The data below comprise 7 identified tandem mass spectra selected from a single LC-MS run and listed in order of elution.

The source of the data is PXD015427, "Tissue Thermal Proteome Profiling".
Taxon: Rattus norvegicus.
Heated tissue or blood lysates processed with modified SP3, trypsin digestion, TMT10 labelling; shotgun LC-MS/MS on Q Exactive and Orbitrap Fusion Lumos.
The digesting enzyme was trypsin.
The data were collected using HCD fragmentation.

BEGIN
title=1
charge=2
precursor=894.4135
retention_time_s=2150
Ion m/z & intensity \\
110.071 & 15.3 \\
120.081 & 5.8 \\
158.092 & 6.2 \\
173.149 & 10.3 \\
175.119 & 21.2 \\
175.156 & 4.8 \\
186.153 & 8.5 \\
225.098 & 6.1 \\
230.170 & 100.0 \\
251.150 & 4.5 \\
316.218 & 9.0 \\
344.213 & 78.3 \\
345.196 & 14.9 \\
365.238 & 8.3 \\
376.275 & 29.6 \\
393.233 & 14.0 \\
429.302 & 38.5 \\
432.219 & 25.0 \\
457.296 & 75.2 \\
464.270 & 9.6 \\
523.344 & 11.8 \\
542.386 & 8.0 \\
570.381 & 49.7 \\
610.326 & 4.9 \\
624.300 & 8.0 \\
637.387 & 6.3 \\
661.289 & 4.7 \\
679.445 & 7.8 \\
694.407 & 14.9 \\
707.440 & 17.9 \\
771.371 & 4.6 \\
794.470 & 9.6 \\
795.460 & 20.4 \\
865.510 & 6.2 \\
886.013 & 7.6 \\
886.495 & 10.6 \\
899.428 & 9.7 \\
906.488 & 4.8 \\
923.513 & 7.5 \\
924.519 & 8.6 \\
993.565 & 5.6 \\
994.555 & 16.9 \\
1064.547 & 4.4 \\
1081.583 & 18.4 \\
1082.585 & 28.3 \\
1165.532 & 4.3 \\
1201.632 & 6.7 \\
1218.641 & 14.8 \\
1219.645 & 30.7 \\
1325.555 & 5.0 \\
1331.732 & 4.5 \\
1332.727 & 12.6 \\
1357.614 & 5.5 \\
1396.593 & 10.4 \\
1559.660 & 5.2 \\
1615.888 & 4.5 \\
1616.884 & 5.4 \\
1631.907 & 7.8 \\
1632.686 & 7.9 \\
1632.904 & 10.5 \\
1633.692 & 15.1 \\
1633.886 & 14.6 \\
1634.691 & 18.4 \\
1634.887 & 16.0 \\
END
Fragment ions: y1 175.119 | y3 432.219 | y5 661.289 | b1 393.233 | b2 464.270 | b3 624.300 | b4 771.371 | b5 899.428 | y1-NH3 158.092 | a1 365.238 | F immonium 120.081 | cleaved tag 230.170
Best candidate: [TMT6plex]-YAC[Carbamidomethyl]FQVENDQER
Assignment confidence: 0.90
Modifications: a TMT 6/10/11-plex tag on the N-terminus and carbamidomethylation on C3
Calculated mass: 1786.8147 Da
Intensity explained: 22%
Backbone bonds with an ion: 8 of 11
Order not shown by the fragments: V6-E7, N8-D9, Q10-E11

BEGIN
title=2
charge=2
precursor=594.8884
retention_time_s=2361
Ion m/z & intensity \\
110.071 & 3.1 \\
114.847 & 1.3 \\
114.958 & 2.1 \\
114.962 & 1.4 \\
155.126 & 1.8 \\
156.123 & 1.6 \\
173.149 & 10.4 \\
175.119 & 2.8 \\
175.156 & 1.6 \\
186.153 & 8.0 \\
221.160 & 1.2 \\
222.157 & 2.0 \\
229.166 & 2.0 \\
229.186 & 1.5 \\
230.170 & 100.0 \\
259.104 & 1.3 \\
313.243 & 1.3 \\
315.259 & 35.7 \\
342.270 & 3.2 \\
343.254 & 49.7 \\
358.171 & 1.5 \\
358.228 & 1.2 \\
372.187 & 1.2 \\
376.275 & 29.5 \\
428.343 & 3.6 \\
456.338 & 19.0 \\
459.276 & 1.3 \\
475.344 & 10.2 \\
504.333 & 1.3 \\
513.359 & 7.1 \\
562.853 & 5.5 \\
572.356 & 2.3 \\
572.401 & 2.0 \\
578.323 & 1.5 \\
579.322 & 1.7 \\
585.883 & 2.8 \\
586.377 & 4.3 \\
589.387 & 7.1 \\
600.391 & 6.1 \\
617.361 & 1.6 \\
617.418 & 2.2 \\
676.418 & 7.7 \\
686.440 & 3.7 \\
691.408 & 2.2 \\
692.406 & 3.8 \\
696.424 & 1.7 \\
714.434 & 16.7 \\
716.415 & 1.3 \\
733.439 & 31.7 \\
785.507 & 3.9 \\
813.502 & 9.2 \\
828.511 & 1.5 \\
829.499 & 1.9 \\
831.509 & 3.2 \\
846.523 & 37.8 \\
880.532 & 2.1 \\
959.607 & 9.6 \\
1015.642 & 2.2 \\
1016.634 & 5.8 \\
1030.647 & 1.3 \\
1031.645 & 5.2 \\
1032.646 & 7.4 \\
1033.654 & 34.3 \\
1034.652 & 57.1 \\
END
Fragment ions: y1 376.275 | y2 475.344 | y3 589.387 | y4 676.418 | y5 733.439 | y6 846.523 | b1 343.254 | b2 456.338 | b3 513.359 | b4 600.391 | b5 714.434 | b6 813.502 | y3-NH3 572.356 | y5-NH3 716.415 | y6-H2O 828.511 | y6-NH3 829.499 | b5-H2O 696.424 | a1 315.259 | a2 428.343 | a5 686.440 | a6 785.507 | precursor-H2O^2 585.883 | precursor-NH3^2 586.377 | int(GSN) 259.104 | int(GSNV) 358.171 | int(IGSN) 372.187 | cleaved tag 230.170
Best candidate: [TMT6plex]-IIGSNVK[TMT6plex]
Assignment confidence: 0.99
Modifications: a TMT 6/10/11-plex tag on the N-terminus and a TMT 6/10/11-plex tag on K7
Calculated mass: 1187.7644 Da
Intensity explained: 67%
Backbone bonds with an ion: 6 of 6
Order not shown by the fragments: none

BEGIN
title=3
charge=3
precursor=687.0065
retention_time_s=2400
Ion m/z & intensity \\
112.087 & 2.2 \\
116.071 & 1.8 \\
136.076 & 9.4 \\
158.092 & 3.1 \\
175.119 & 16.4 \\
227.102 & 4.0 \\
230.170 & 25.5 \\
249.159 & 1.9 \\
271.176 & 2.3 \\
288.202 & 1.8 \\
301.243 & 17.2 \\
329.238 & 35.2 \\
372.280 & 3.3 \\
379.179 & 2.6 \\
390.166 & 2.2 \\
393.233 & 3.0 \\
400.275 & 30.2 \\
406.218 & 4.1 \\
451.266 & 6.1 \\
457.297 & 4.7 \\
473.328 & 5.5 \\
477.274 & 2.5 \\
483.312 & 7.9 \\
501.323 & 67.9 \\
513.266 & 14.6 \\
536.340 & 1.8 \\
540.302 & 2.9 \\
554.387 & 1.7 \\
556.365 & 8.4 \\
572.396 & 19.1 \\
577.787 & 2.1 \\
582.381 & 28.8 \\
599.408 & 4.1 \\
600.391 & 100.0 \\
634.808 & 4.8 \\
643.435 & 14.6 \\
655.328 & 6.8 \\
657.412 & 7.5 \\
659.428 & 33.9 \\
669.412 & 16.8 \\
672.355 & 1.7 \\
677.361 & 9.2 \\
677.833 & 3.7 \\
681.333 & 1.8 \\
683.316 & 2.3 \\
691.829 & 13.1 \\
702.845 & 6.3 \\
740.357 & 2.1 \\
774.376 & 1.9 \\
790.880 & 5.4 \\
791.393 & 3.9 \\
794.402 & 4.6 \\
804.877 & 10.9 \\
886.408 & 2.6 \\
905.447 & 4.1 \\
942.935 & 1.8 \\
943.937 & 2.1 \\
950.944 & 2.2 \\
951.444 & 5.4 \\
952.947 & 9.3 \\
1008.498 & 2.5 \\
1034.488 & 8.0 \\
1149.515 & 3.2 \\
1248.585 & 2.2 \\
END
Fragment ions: y1 175.119 | y2 288.202 | y3 451.266 | y5 677.361 | y7 905.447 | y8 1034.488 | y9 1149.515 | y10 1248.585 | y11^2 702.845 | b1 393.233 | b2 540.302 | b3 655.328 | b4^2 406.218 | b6^2 513.266 | b7^2 577.787 | b8^2 634.808 | b9^2 691.829 | b10^2 740.357 | b11^2 804.877 | b12^2 886.408 | y1-NH3 158.092 | y2-NH3 271.176 | y6-NH3 774.376 | b4-NH3 794.402 | b6-NH3 1008.498 | b9-NH3^2 683.316 | precursor-NH3^3 681.333 | int(PEY) 390.166 | R-NH3 immonium 112.087 | Y immonium 136.076 | cleaved tag 230.170
Best candidate: [TMT6plex]-YFDRVDENNPEYLR
Assignment confidence: 0.99
Modifications: a TMT 6/10/11-plex tag on the N-terminus
Calculated mass: 2058.0010 Da
Intensity explained: 29%
Backbone bonds with an ion: 13 of 13
Order not shown by the fragments: none

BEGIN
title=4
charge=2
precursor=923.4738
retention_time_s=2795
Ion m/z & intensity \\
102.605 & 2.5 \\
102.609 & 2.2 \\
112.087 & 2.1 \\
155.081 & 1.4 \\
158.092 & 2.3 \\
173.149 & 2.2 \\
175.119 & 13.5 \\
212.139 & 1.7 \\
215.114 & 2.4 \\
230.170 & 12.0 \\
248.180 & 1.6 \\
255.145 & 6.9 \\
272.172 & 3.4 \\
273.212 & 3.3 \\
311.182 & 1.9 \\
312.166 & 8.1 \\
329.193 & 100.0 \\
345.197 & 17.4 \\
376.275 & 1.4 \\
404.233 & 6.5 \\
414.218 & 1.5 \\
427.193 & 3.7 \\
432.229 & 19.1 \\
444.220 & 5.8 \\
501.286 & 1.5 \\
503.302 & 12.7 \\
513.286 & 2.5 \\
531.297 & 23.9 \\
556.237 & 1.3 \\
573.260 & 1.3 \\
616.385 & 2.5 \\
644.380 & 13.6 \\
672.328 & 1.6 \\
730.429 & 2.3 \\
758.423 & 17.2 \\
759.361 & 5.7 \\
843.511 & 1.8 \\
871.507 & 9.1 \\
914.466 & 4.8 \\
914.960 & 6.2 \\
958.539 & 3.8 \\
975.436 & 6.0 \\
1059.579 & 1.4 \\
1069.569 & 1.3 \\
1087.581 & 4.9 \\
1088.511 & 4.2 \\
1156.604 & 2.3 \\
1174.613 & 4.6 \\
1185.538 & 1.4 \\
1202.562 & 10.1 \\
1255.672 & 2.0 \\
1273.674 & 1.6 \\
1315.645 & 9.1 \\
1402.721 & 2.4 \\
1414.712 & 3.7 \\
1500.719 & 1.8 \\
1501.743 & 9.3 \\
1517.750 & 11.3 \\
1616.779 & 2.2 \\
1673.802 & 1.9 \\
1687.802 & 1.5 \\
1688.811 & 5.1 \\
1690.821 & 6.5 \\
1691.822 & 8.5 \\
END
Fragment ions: y1 175.119 | y2 272.172 | y3 329.193 | y4 444.220 | y5 573.260 | y6 672.328 | y7 759.361 | y9 975.436 | y10 1088.511 | y11 1202.562 | y12 1315.645 | y13 1414.712 | y14 1501.743 | b1 345.197 | b2 432.229 | b3 531.297 | b4 644.380 | b5 758.423 | b6 871.507 | b7 958.539 | b8 1087.581 | b9 1174.613 | b10 1273.674 | b11 1402.721 | b12 1517.750 | y1-NH3 158.092 | y2-NH3 255.145 | y3-H2O 311.182 | y3-NH3 312.166 | y4-NH3 427.193 | y5-NH3 556.237 | y11-NH3 1185.538 | b2-H2O 414.218 | b3-H2O 513.286 | b8-H2O 1069.569 | b9-H2O 1156.604 | b10-H2O 1255.672 | b12-NH3 1500.719 | a2 404.233 | a3 503.302 | a4 616.385 | a5 730.429 | a6 843.511 | a8 1059.579 | precursor-H2O^2 914.466 | precursor-NH3^2 914.960 | int(GP) 155.081 | R-NH3 immonium 112.087 | cleaved tag 230.170
Best candidate: [TMT6plex]-DSVINLSESVEDGPR
Assignment confidence: 0.99
Modifications: a TMT 6/10/11-plex tag on the N-terminus
Calculated mass: 1844.9319 Da
Intensity explained: 90%
Backbone bonds with an ion: 14 of 14
Order not shown by the fragments: none

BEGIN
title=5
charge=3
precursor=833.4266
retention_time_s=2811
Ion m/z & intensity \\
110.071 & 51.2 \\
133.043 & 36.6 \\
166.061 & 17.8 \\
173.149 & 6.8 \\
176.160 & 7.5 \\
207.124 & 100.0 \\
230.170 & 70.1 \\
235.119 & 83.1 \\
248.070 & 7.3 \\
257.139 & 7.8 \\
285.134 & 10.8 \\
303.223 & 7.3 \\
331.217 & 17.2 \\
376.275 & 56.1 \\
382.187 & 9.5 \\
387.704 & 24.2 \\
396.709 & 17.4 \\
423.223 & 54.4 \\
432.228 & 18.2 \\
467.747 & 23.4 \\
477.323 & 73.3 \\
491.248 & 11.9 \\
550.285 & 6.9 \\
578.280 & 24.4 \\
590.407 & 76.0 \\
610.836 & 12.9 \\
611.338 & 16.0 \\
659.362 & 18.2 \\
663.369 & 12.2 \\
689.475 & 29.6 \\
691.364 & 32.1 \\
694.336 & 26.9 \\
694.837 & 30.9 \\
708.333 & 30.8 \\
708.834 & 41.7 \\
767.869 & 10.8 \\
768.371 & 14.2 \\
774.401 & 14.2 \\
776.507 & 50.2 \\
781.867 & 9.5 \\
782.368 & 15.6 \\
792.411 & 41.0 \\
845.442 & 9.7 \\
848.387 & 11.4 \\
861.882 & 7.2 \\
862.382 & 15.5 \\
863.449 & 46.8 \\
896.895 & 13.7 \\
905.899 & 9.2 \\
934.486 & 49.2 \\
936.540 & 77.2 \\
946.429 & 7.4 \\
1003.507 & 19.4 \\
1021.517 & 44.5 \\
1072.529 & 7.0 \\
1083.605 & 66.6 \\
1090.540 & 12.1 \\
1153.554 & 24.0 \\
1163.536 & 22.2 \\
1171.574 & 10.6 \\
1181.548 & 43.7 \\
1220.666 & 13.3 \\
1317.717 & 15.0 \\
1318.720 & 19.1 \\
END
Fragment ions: y1 376.275 | y2 477.323 | y3 590.407 | y4 689.475 | y5 776.507 | y6 936.540 | y7 1083.605 | y8 1220.666 | y8^2 610.836 | y9 1317.717 | y9^2 659.362 | b1 331.217 | b2 491.248 | b3 578.280 | b4 691.364 | b5 792.411 | b6 863.449 | b7 934.486 | b8 1021.517 | b9 1181.548 | b11^2 708.333 | b12^2 781.867 | b13^2 861.882 | b5-H2O 774.401 | b6-H2O 845.442 | b8-H2O 1003.507 | b9-H2O 1163.536 | a1 303.223 | a3 550.285 | a4 663.369 | a9 1153.554 | int(PH-CO) 207.124 | int(PH) 235.119 | int(C[Carbamidomethyl]S) 248.070 | int(HF-CO) 257.139 | int(HF) 285.134 | int(PHF) 382.187 | H immonium 110.071 | C(cam) immonium 133.043 | cleaved tag 230.170 | y8^2+i 611.338 | b11^2+i 708.834 | b12^2+i 782.368 | y9+i 1318.720
Best candidate: [TMT6plex]-TC[Carbamidomethyl]SLTAASC[Carbamidomethyl]PHFC[Carbamidomethyl]SVLTK[TMT6plex]
Assignment confidence: 0.99
Modifications: a TMT 6/10/11-plex tag on the N-terminus, carbamidomethylation on C2, carbamidomethylation on C9, carbamidomethylation on C13 and a TMT 6/10/11-plex tag on K18
Calculated mass: 2497.2533 Da
Intensity explained: 81%
Backbone bonds with an ion: 17 of 17
Order not shown by the fragments: none

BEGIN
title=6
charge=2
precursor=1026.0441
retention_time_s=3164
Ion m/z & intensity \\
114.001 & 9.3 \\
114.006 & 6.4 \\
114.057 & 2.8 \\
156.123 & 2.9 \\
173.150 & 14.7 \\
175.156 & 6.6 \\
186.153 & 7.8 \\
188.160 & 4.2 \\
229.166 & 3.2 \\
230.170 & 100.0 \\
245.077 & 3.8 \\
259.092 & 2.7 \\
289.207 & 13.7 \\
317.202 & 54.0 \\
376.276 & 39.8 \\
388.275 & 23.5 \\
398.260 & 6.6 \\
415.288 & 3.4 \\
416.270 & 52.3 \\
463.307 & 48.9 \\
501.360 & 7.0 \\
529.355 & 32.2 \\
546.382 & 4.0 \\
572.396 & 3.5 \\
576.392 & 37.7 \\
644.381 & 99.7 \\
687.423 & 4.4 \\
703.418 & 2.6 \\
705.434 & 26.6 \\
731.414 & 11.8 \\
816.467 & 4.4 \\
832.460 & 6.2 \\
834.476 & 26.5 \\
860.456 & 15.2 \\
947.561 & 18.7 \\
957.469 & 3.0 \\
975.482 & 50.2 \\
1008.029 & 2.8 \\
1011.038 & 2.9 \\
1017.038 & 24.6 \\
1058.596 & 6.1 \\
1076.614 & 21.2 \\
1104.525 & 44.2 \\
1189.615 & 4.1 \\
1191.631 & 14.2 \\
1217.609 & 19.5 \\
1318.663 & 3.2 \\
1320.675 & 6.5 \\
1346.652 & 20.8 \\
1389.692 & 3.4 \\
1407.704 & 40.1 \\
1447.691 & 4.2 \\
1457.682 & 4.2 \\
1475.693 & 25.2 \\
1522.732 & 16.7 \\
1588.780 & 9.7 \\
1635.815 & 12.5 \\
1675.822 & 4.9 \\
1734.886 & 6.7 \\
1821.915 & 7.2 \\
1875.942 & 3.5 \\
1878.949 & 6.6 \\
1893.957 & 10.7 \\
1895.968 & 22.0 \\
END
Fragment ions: y1 376.276 | y2 463.307 | y3 576.392 | y4 705.434 | y5 834.476 | y6 947.561 | y8 1191.631 | y9 1320.675 | y10 1407.704 | y11 1522.732 | y12 1635.815 | y13 1734.886 | b1 317.202 | b2 416.270 | b3 529.355 | b4 644.381 | b5 731.414 | b6 860.456 | b7 975.482 | b8 1104.525 | b9 1217.609 | b10 1346.652 | b11 1475.693 | b12 1588.780 | b13 1675.822 | y4-H2O 687.423 | y5-H2O 816.467 | y7-H2O 1058.596 | y10-H2O 1389.692 | b2-H2O 398.260 | b7-H2O 957.469 | b11-H2O 1457.682 | a1 289.207 | a2 388.275 | a3 501.360 | a5 703.418 | a6 832.460 | a9 1189.615 | a10 1318.663 | a11 1447.691 | precursor-H2O^2 1017.038 | int(ED) 245.077 | int(EE) 259.092 | cleaved tag 230.170
Best candidate: [TMT6plex]-SVLDSEDEIEELSK[TMT6plex]
Assignment confidence: 0.99
Modifications: a TMT 6/10/11-plex tag on the N-terminus and a TMT 6/10/11-plex tag on K14
Calculated mass: 2050.0723 Da
Intensity explained: 87%
Backbone bonds with an ion: 13 of 13
Order not shown by the fragments: none

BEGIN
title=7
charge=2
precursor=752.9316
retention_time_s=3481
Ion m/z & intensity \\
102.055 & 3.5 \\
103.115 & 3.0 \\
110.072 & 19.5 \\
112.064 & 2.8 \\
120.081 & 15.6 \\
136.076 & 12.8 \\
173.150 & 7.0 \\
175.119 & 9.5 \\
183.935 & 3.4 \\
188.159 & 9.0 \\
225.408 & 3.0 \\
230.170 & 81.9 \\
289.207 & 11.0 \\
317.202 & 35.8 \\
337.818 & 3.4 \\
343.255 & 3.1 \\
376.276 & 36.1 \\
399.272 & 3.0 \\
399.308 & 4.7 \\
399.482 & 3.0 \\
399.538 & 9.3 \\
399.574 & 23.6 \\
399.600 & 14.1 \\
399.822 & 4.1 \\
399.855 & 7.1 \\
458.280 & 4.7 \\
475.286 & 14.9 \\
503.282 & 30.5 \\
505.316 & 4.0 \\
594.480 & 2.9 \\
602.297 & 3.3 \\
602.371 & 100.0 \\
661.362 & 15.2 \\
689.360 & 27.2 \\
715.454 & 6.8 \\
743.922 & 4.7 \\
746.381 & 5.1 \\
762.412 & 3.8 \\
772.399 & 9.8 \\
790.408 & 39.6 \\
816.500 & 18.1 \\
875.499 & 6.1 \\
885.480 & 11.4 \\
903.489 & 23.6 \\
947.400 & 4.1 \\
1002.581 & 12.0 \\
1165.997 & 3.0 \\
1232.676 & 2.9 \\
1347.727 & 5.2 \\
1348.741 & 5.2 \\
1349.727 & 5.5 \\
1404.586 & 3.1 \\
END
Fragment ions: y1 376.276 | y2 505.316 | y3 602.371 | y4 715.454 | y5 816.500 | y6 1002.581 | b1 317.202 | b2 503.282 | b3 689.360 | b4 790.408 | b5 903.489 | b4-H2O 772.399 | b5-H2O 885.480 | a1 289.207 | a2 475.286 | a3 661.362 | a4 762.412 | a5 875.499 | precursor-H2O^2 743.922 | E immonium 102.055 | cleaved tag 230.170
Best candidate: [TMT6plex]-SWWTLPEK[TMT6plex]
Assignment confidence: 0.99
Modifications: a TMT 6/10/11-plex tag on the N-terminus and a TMT 6/10/11-plex tag on K8
Calculated mass: 1503.8491 Da
Intensity explained: 71%
Backbone bonds with an ion: 7 of 7
Order not shown by the fragments: none